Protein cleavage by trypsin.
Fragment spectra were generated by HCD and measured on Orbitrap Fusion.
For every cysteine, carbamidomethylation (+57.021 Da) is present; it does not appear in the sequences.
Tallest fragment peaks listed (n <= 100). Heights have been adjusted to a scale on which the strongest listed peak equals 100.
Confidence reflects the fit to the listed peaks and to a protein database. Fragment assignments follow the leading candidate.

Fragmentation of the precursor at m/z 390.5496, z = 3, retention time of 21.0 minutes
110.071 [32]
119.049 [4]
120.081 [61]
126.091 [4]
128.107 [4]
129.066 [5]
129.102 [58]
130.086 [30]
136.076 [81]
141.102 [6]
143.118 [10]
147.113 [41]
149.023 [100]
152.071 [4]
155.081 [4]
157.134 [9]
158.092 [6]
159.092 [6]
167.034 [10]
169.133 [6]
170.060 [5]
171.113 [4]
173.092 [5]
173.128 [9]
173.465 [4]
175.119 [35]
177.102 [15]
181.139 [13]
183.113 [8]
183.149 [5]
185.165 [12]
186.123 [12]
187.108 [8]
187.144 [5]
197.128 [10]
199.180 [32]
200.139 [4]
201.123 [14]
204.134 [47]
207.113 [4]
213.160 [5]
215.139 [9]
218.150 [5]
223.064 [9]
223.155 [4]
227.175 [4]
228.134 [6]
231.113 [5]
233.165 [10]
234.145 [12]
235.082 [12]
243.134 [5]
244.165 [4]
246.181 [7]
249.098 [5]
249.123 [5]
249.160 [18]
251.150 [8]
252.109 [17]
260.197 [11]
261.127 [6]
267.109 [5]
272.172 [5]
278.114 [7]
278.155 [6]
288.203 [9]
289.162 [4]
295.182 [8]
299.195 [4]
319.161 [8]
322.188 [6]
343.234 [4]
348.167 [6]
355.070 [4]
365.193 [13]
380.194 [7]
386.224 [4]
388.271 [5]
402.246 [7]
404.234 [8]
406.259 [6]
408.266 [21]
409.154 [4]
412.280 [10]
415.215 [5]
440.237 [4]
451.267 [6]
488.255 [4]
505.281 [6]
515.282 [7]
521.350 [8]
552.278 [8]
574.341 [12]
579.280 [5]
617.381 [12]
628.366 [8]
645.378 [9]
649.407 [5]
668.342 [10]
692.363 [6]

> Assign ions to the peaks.
  147.113 y1+ +K
  204.134 y2+ +G
  319.161 y3+ +D
  579.280 y5+ +M[Oxidation]I
  692.363 y6+ +L
  415.215 y7++ +H
  227.175 b2+ +LI
  129.102 y1-H2O+
  130.086 y1-NH3+
  186.123 y2-H2O+
  187.108 y2-NH3+
  515.282 y5-CH4SO+
  628.366 y6-CH4SO+
  574.341 b5-NH3+
  199.180 a2+
  110.071 imm. H

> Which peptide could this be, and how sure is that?
LINHLM[Oxidation]IDGK [99%]

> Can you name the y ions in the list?
y1, y2, y3, y5, y6 and y7.